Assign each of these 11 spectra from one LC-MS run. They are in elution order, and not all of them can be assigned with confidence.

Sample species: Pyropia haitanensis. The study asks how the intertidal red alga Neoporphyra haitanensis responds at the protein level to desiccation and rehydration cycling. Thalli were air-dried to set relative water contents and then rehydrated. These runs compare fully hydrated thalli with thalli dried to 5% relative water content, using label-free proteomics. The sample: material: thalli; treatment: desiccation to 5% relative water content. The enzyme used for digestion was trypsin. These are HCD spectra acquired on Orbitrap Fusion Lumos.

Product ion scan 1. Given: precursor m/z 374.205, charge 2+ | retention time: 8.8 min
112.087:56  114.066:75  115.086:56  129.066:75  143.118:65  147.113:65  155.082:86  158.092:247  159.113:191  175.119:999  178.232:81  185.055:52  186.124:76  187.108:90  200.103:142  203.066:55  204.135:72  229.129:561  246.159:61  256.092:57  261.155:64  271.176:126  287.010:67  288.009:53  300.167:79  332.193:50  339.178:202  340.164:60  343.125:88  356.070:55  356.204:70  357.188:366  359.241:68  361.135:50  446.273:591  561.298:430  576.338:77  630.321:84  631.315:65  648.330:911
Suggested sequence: VSDSALR, 90%
Molecular formula: C30H54N10O12; Theoretical neutral mass: 746.3923 Da; Observed mass: 746.395 Da
Ions assigned:
ion	m/z
y1+	175.119
y3+	359.241
y4+	446.273
y5+	561.298
y6+	648.330
b2+	187.108
y1-NH3+	158.092
y2-NH3+	271.176
y6-H2O+	630.321
a2+	159.113
internal SD-H2O	185.055
internal SD	203.066
internal SDSA	361.135
imm R-NH3	112.087

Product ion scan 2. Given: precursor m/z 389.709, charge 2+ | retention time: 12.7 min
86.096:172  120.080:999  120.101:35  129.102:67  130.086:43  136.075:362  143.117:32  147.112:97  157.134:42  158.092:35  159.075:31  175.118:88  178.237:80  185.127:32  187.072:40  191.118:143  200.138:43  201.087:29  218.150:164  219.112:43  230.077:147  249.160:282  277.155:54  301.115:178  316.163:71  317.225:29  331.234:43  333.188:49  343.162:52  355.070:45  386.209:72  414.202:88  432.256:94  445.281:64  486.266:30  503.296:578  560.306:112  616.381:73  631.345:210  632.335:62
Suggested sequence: FADNIAK, 95%
Molecular formula: C35H55N9O11; Theoretical neutral mass: 777.4021 Da; Observed mass: 777.403 Da
Ions assigned:
ion	m/z
y1+	147.112
y2+	218.150
y3+	331.234
y4+	445.281
y5+	560.306
y6+	631.345
b2+	219.112
y1-H2O+	129.102
y1-NH3+	130.086
y2-H2O+	200.138
a2+	191.118
internal IA-CO	157.134
internal AD-CO	159.075
internal IA	185.127
internal AD	187.072
internal DN	230.077
internal ADN	301.115
internal DNI	343.162
internal ADNI	414.202
imm L/I	86.096
imm F	120.080

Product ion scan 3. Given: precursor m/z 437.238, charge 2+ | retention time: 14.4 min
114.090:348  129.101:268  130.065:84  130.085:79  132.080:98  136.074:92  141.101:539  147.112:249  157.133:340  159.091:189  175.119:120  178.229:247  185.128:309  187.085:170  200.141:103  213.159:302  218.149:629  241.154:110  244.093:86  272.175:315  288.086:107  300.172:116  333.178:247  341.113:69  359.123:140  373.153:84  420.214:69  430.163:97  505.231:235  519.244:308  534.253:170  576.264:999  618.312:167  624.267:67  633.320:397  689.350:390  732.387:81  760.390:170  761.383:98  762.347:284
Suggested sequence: LAAGLDEGK, 90%
Molecular formula: C37H64N10O14; Theoretical neutral mass: 872.4603 Da; Observed mass: 872.461 Da
Ions assigned:
ion	m/z
y1+	147.112
y3+	333.178
y6+	618.312
y7+	689.350
y8+	760.390
b2+	185.128
y1-H2O+	129.101
y1-NH3+	130.085
a2+	157.133

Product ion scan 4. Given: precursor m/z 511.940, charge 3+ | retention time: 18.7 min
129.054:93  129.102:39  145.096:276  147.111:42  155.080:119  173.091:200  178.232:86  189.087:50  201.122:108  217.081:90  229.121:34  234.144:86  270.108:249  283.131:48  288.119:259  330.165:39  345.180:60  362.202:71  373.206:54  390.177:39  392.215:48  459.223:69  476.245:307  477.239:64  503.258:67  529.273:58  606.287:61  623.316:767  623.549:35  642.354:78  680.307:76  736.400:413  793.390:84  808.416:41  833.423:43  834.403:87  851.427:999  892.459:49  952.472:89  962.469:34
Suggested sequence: ALDHGADLVLHSGTK, 90%
Molecular formula: C66H108N20O22; Theoretical neutral mass: 1532.7947 Da; Observed mass: 1532.798 Da
Ions assigned:
ion	m/z
y1+	147.111
y4+	392.215
y5+	529.273
y6+	642.354
b7+	680.307
b8+	793.390
b9+	892.459
y1-H2O+	129.102

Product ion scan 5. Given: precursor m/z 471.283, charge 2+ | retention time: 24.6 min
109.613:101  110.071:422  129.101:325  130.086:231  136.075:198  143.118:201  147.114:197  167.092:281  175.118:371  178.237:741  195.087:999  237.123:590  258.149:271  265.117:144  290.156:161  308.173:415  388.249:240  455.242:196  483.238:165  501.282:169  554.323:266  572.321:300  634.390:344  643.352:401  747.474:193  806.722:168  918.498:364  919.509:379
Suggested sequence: GHLFVLQK, 80%
Observed mass: 940.551 Da
Ions assigned:
ion	m/z
y1+	147.114
y3+	388.249
y5+	634.390
y6+	747.474
b2+	195.087
b3+	308.173
b4+	455.242
y1-H2O+	129.101
y1-NH3+	130.086
y2-NH3+	258.149
b3-H2O+	290.156
a2+	167.092
imm H	110.071

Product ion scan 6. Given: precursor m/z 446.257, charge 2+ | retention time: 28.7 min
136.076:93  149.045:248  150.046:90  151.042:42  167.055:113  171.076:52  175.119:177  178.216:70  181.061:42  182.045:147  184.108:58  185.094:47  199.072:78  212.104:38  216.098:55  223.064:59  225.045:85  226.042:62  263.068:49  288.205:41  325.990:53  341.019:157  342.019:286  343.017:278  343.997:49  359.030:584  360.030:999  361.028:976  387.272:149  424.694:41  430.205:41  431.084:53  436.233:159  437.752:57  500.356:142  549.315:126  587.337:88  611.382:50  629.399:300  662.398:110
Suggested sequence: QTLLFNR, 75%
Observed mass: 890.499 Da
Ions assigned:
ion	m/z
y1+	175.119
y3+	436.233
y4+	549.315
y5+	662.398
b2-H2O+	212.104

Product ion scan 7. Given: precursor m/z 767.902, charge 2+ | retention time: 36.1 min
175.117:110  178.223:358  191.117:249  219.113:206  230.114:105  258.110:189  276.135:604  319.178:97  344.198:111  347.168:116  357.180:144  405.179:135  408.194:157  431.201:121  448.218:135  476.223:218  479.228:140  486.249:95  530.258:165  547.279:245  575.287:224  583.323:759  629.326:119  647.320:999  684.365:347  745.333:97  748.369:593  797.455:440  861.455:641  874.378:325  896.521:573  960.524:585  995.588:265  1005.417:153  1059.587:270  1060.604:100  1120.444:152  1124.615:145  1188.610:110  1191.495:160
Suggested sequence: AFGAEVVLTPAAGGM(+15.99)K, 99%
Molecular formula: C68H111N17O21S; Theoretical neutral mass: 1533.7861 Da; Observed mass: 1533.789 Da
Ions assigned:
ion	m/z
y4+	408.194
y5+	479.228
y7+	647.320
y8+	748.369
y9+	861.455
y10+	960.524
y11+	1059.587
b2+	219.113
b3+	276.135
b4+	347.168
b5+	476.223
b6+	575.287
y7-CH4SO+	583.323
y8-CH4SO+	684.365
y9-CH4SO+	797.455
y10-CH4SO+	896.521
y11-CH4SO+	995.588
a2+	191.117
a4+	319.178
a5+	448.218
internal GAE	258.110
internal GAEV	357.180
internal FGAE	405.179

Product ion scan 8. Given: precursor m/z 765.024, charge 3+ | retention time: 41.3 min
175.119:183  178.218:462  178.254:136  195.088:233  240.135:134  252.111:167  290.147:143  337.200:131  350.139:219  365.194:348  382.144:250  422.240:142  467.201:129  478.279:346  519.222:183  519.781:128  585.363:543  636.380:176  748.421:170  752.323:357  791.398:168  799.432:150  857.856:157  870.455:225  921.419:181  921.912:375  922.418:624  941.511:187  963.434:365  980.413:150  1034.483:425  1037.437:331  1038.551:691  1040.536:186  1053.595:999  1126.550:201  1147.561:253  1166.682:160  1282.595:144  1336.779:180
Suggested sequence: ANSGHPGMPMGM(+15.99)APAAYTLFQK, 90%
Molecular formula: C100H153N27O29S3; Theoretical neutral mass: 2292.0490 Da; Observed mass: 2292.050 Da
Ions assigned:
ion	m/z
y3+	422.240
y5+	636.380
y6+	799.432
y7+	870.455
y8+	941.511
y9+	1038.551
y9++	519.781
b5+	467.201
b8+	752.323
b10+	980.413
b11+	1037.437
b11++	519.222
internal APA	240.135

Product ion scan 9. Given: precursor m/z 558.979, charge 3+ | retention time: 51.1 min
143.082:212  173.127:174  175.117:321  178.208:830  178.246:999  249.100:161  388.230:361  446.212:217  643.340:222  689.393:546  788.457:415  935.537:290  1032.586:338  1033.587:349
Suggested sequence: AALSSNVPFVSTLAAAR, 90%
Molecular formula: C74H123N21O23; Theoretical neutral mass: 1673.9101 Da; Observed mass: 1673.915 Da
Ions assigned:
ion	m/z
y1+	175.117
y4+	388.230
y7+	689.393
y8+	788.457
y9+	935.537
y10+	1032.586
b2+	143.082
b7+	643.340
y10+ isotope	1033.587

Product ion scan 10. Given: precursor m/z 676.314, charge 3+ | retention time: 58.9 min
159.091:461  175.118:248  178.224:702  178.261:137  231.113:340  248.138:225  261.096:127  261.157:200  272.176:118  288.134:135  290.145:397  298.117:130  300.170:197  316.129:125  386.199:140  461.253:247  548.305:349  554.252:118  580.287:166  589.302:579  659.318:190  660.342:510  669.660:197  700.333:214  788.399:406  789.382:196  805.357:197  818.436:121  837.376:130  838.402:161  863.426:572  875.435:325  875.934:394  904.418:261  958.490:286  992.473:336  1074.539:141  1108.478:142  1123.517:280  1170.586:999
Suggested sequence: LWFGDEGVMEWESSLNK, 90%
Molecular formula: C92H131N21O29S; Theoretical neutral mass: 2025.9142 Da; Observed mass: 2025.920 Da
Ions assigned:
ion	m/z
y2+	261.157
y5+	548.305
y7+	863.426
y8+	992.473
y9+	1123.517
b2+	300.170
b7+	805.357
b8+	904.418
a2+	272.176
imm W	159.091

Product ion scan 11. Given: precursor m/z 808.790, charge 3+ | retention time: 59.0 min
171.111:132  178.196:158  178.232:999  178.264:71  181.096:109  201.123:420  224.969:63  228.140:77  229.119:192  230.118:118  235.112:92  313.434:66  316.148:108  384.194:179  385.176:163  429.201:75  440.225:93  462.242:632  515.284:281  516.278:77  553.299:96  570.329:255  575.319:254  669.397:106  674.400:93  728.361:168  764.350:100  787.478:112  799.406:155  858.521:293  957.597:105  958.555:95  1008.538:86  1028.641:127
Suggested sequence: SAALNIVPTTTGAAQAVALVIPSMK, 90%
Molecular formula: C107H186N28O33S; Theoretical neutral mass: 2423.3458 Da; Observed mass: 2423.348 Da
Ions assigned:
ion	m/z
y4+	462.242
y5+	575.319
y6+	674.400
y7+	787.478
y8+	858.521
y9+	957.597
y10+	1028.641
b3+	230.118
b6+	570.329
b7+	669.397
b5-NH3+	440.225
b6-NH3+	553.299